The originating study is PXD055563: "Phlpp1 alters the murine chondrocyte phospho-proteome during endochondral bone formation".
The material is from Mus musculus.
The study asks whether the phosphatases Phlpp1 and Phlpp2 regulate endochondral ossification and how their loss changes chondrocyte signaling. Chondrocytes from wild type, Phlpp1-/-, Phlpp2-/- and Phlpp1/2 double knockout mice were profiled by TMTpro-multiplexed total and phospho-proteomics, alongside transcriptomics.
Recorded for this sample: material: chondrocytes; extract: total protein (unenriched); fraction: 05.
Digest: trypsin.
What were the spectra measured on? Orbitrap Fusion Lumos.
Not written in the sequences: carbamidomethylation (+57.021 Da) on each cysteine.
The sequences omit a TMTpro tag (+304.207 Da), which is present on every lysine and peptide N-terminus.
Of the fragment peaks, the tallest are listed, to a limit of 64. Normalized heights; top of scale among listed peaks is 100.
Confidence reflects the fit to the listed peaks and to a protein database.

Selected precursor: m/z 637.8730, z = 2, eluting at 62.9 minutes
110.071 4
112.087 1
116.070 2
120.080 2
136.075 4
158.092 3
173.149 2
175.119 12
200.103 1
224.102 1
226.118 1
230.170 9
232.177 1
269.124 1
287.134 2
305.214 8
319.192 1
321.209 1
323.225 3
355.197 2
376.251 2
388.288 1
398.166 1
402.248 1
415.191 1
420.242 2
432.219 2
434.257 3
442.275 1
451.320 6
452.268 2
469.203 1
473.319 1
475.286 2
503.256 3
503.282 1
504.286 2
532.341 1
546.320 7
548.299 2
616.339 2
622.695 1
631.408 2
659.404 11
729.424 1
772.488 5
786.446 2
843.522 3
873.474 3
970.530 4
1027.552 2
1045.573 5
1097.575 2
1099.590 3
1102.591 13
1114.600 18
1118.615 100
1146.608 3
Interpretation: PSGLLAQER - confident
Mods: only the fixed ones
Intensity explained: 24%
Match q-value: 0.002
Protein: Thyroid hormone receptor-associated protein 3 (Thrap3, Q569Z6)
Protein's organism: Mus musculus
Precursor neutral mass: 1273.731 Da
Fragment annotation: R-NH3 immonium 112.087; y1-NH3 158.092; y1 175.119; y2-NH3 287.134; tag ion 305.214; y3-NH3 415.191; y3 432.219; y4 503.256; b3 546.320; y5 616.339; a4 631.408; b4 659.404; y6 729.424; b5 772.488; y7 786.446; b6 843.522; y8 873.474